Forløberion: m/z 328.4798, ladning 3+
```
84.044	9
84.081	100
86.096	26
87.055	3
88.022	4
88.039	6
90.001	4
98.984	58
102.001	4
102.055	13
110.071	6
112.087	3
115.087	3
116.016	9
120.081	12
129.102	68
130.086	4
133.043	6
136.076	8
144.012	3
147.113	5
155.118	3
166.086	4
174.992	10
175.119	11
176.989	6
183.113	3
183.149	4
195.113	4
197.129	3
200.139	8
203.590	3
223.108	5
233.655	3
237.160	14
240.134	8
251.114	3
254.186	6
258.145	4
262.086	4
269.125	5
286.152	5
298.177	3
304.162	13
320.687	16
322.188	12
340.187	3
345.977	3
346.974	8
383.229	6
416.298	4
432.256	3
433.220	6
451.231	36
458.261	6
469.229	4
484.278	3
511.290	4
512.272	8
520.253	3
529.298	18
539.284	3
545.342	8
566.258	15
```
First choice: not identified
Precursor neutral mass: 982.418 Da

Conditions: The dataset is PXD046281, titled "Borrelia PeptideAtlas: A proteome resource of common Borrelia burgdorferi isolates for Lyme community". Material from Borreliella burgdorferi was analysed. Experimental condition: run type: fraction series; strain: B31-5A4; extract: total proteome, high pH reversed-phase fractionation; fraction: fraction 1.